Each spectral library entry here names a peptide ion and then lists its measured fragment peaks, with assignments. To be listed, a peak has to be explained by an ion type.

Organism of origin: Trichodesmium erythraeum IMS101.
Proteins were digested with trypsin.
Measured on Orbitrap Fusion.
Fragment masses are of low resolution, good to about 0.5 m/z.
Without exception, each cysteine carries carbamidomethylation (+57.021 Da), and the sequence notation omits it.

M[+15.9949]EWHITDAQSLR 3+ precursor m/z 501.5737
790.4;1.000 y7
574.3;0.704 y5
689.4;0.571 y6
375.2;0.524 y3
791.4;0.442 y7 isotope
903.5;0.272 y8
175.1;0.261 y1
600.2;0.213 b4
486.3;0.200 y4-17
288.2;0.186 y2
690.4;0.182 y6 isotope
463.2;0.179 b3
575.3;0.169 y5 isotope
904.4;0.152 y8 isotope
485.3;0.144 y4-18
557.3;0.144 y5-17
159.1;0.126 immonium W
Estimated probability: 0.99